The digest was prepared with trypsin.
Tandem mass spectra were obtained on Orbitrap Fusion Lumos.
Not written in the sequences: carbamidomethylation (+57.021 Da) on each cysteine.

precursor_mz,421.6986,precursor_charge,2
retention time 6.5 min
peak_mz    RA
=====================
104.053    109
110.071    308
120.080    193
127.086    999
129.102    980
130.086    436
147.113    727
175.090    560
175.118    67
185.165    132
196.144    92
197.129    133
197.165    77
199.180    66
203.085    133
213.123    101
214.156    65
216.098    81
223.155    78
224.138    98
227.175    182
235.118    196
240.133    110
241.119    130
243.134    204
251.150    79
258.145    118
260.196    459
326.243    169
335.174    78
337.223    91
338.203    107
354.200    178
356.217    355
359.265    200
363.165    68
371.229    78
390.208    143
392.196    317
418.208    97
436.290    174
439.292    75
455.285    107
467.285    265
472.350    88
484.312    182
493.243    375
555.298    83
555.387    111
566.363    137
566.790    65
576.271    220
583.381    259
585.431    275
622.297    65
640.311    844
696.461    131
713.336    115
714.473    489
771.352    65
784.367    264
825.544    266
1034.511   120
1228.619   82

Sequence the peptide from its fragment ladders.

With a charge of 2+, the precursor at m/z 421.6986 amounts to 841.383 Da as a neutral molecule.

y ladder, read from the C-terminal end, beginning with water plus a proton (19.018):
y1 147.113: +128.095 = K
y3 335.174: +188.061 = a gap (could be G + M, or S + T, in either order)
y4 392.196: +57.022 = G
y5 493.243: +101.047 = T
y6 640.311: +147.068 = F
y7 771.352: +131.041 = M
End of the y ladder to MH+: 71.04 = A

So far the sequence reads AMFTG[188.061 Da]K, with masses in place of the unread parts.

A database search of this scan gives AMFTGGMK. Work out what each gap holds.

Gap 188.061 -> GM (188.062)
The whole peptide comes to 841.383 Da, against 841.383 measured.

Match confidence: 99%
Annotated peaks: 104.053 = imm. M, 120.080 = imm. F, 129.102 = y(1)-H2O, 130.086 = y(1)-NH3, 147.113 = y(1), 175.090 = a(2), 203.085 = b(2), 216.098 = internal TGG, 335.174 = y(3), 363.165 = internal FTGG, 392.196 = y(4), 493.243 = y(5), 622.297 = y(6)-H2O, 640.311 = y(6), 771.352 = y(7)